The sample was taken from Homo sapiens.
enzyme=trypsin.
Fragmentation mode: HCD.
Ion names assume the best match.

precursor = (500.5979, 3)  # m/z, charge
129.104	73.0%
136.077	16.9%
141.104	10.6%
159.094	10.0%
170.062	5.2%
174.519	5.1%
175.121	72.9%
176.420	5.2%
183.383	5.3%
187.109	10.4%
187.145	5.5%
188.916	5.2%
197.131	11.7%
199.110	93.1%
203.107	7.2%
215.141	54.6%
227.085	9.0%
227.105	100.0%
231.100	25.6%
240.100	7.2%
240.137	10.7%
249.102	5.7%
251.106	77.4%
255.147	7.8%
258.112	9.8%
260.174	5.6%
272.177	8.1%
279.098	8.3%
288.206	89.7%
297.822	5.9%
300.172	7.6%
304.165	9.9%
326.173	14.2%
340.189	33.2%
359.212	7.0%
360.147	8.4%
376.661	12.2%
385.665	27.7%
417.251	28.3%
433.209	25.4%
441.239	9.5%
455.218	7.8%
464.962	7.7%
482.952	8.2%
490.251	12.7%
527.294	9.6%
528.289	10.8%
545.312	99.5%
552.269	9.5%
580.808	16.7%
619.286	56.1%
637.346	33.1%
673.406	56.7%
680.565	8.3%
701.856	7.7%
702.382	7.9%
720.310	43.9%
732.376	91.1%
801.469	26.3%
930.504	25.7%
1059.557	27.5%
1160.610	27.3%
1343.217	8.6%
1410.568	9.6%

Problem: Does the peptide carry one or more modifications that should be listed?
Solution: None.

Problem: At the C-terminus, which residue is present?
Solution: Arginine, R.

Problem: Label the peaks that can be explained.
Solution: 175.121: y1 +R, 288.206: y2 +I, 417.251: y3 +E, 545.312: y4 +Q, 673.406: y5 +K, 801.469: y6 +Q, 930.504: y7 +E, 1059.557: y8 +E, 1160.610: y9 +T, 580.808: y9(2+), 637.346: y10(2+) +L, 227.105: b2 +PE, 340.189: b3 +L, 441.239: b4 +T, 527.294: y4-18, 528.289: y4-17, 552.269: b5-18, 199.110: a2, 187.145: int(LT-28), 197.131: int(LT-18), 203.107: int(TE-28), 215.141: int(LT), 231.100: int(TE), 240.100: int(EQ-18), 258.112: int(EQ), 360.147: int(TEE)

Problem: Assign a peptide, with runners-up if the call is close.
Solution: PELTEEQKQEIR
ID confidence: high, 99%

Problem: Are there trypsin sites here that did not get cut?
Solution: 1, C-terminal to K8.

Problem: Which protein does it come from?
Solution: Centrin-2 (CETN2, P41208), residues 23 to 34.